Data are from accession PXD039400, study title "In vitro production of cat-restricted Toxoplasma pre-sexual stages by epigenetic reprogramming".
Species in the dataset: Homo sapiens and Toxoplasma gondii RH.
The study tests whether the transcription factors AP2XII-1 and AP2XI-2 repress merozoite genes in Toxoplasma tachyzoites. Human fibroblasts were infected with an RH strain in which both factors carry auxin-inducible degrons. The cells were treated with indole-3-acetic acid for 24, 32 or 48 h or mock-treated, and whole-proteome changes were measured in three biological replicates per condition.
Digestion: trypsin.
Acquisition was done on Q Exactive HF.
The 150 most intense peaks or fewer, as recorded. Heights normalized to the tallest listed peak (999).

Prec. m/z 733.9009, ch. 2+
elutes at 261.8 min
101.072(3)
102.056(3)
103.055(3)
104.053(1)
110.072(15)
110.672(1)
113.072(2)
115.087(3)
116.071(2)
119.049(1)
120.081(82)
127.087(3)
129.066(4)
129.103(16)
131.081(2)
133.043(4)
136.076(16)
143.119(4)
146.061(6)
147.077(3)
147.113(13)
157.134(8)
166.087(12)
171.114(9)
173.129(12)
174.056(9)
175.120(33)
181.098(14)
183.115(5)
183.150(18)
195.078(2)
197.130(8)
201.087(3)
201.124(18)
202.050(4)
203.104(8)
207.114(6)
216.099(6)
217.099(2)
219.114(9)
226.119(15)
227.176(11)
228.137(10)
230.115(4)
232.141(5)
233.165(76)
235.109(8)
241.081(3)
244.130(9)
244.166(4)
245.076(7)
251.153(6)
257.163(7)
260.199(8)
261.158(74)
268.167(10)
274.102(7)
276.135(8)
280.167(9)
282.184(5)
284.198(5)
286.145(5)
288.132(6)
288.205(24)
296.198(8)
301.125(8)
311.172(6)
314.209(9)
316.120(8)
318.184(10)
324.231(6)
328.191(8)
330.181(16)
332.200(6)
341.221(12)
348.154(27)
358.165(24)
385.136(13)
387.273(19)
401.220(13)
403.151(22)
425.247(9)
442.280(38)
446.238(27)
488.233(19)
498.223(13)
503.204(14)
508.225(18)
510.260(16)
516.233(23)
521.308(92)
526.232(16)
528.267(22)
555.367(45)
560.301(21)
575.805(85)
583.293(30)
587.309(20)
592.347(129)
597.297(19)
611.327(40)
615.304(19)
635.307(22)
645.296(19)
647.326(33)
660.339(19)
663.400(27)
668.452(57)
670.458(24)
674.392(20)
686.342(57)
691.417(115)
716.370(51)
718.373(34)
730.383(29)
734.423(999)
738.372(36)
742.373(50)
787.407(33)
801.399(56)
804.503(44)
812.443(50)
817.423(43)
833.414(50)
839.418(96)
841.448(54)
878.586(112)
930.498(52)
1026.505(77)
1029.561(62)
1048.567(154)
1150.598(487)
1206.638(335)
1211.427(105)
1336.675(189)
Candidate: IFSADEIVAFINK
ID confidence: high, 99%
Molecular formula: C69H107N15O20 | Precursor error: +3.8 ppm | Explained intensity: 28% | Backbone bonds with an ion: 9 of 12
Annotation: {"147.113": "y1", "521.308": "y4", "592.347": "y5", "691.417": "y6", "804.503": "y7", "1048.567": "y9", "560.301": "y10++", "261.158": "b2", "1206.638": "b11", "129.103": "y1-H2O", "244.130": "y2-NH3", "674.392": "y6-NH3", "1336.675": "y12-NH3", "330.181": "b3-H2O", "401.220": "b4-H2O", "645.296": "b6-H2O", "233.165": "a2", "274.102": "internal SAD", "284.198": "internal IVA", "318.184": "internal VAF", "332.200": "internal AFI", "446.238": "internal AFIN", "102.056": "Imm-E", "120.081": "Imm-F"}